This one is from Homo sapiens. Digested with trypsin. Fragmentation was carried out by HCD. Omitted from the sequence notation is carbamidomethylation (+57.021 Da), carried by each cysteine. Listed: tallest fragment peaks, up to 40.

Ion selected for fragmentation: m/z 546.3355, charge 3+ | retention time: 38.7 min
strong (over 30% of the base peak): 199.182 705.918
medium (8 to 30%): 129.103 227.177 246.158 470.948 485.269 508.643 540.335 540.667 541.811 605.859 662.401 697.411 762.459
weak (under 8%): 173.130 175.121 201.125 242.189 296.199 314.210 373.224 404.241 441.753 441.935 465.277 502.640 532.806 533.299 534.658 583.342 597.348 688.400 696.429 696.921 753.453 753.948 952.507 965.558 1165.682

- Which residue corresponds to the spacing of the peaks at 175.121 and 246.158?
  Gap: 71.037 | Match: alanine (A) | Residue mass: 71.037

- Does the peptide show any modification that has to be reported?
  Modifications to report: none.

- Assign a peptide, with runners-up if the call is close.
  LLSLKLSHTRLEAR
Match confidence: 0.99
Could also be: n/a

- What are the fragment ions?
  173.130 -> internal LS-CO, 175.121 -> y1, 199.182 -> a2, 201.125 -> internal LS, 227.177 -> b2, 242.189 -> internal LK, 246.158 -> y2, 296.199 -> b3-H2O, 314.210 -> b3, 373.224 -> y6^2, 441.753 -> y7^2, 441.935 -> y11^3, 470.948 -> y12^3, 485.269 -> y8^2, 508.643 -> y13^3, 532.806 -> y9-H2O^2, 533.299 -> y9-NH3^2, 540.335 -> precursor-H2O^3, 540.667 -> precursor-NH3^3, 541.811 -> y9^2, 597.348 -> y10-NH3^2, 605.859 -> y10^2, 662.401 -> y11^2, 696.429 -> b12^2, 697.411 -> y12-NH3^2, 705.918 -> y12^2, 753.453 -> y13-H2O^2, 753.948 -> y13-NH3^2, 762.459 -> y13^2, 952.507 -> y8-NH3